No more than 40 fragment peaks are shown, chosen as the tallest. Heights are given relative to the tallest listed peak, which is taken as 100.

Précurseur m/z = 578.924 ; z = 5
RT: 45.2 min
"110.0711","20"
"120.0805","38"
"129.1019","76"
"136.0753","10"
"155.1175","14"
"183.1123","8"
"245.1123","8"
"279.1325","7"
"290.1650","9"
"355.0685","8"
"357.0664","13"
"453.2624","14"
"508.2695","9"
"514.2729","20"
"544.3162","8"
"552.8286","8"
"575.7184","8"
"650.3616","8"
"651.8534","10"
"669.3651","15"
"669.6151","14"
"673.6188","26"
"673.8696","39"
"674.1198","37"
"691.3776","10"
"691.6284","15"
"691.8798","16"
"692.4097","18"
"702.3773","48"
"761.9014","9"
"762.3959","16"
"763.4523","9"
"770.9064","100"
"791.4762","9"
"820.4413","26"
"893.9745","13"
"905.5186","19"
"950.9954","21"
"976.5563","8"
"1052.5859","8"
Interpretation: KAPIRPDIVNFVHTNLRKNNRQPY
Estimated probability: 90%
Close rivals: none close
Theoretical neutral mass: 2889.5838 Da | Backbone bonds with an ion: 7 of 23 | Source protein: Large ribosomal subunit protein uL4 (RPL4, P36578) | Organism: Homo sapiens | Neutral mass: 2889.584 Da | Stretches of unproven order: K1-V9, N15-Q22, P23-Y24
Assignments: 110.0711: immonium H, 120.0805: immonium F, 136.0753: immonium Y, 183.1123: b2-NH3, 279.1325: y2, 514.2729: y12+++, 544.3162: b10-NH3++, 552.8286: b10++, 651.8534: y10++, 692.4097: PIRPDI internal, 702.3773: y11++, 761.9014: y12-H2O++, 762.3959: y12-NH3++, 770.9064: y12++, 820.4413: y13++, 893.9745: y14++, 950.9954: y15++

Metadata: The analysed material came from Homo sapiens. Sample details: material: tumor tissue; clinical group: clear cell renal cell carcinoma; extract: HLA class II peptides (Tü39 and L243 immunoprecipitation). The analysis was done without digesting the sample with a protease. Acquired on LTQ Orbitrap with HCD.